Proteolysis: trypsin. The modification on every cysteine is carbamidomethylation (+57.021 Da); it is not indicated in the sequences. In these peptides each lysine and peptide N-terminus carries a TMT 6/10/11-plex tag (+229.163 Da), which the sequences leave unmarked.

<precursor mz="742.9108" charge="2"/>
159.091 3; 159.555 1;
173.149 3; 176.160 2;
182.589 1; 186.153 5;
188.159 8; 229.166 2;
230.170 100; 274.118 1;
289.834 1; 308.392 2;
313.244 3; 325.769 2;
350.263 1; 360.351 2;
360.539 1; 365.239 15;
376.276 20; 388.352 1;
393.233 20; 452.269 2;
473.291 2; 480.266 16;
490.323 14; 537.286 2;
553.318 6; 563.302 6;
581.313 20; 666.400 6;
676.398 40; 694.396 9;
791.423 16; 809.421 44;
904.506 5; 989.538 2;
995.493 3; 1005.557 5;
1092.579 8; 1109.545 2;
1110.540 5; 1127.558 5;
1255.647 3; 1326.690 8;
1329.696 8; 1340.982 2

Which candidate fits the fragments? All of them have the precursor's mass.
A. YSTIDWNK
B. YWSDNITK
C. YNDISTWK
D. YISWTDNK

The answer is A.

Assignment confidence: confident
What each peak is: 376.28 = y1, 490.32 = y2, 676.40 = y3, 791.42 = y4, 904.51 = y5, 1005.56 = y6, 1092.58 = y7, 393.23 = b1, 480.27 = b2, 581.31 = b3, 694.40 = b4, 809.42 = b5, 995.49 = b6, 1109.55 = b7, 473.29 = y2-NH3, 563.30 = b3-H2O, 365.24 = a1, 452.27 = a2, 553.32 = a3, 666.40 = a4, 159.09 = W immonium, 230.17 = intact tag